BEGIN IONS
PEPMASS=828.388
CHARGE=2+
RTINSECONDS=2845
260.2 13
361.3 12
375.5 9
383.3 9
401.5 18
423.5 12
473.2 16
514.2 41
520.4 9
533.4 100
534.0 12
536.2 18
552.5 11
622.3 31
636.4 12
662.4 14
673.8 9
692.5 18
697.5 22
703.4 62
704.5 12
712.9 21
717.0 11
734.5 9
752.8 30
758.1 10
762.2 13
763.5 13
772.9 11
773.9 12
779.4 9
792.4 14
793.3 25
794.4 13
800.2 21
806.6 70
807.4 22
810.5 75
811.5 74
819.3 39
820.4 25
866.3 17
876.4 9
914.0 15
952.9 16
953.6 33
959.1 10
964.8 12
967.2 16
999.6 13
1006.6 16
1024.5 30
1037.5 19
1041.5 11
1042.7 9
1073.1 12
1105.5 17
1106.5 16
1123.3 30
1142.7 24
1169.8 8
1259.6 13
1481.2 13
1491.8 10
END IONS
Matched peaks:
533.4	y5
703.4	y7
1142.7	y11
622.3	y12²⁺
514.2	b5
953.6	b9
1024.5	b10
1105.5	b11-H2O
819.3	prec-H2O²⁺
704.5	y7 M+1
Leading candidate: C[Pyro-carbamidomethyl]PGDTPENVAVSALSR
Chance of being right: 0.70

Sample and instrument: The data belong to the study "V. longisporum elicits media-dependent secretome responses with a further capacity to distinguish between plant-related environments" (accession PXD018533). The sample was sourced from Verticillium longisporum. Sample details: strain: Vl43; material: culture supernatant (exoproteome); medium: simulated xylem medium; time: 4 days in test medium after 4 days pre-culture. Protease: trypsin. The fragmentation method was CID, and the measurements were made on LTQ Orbitrap Velos. Fragments were measured at unit resolution, so match them within 0.5 m/z.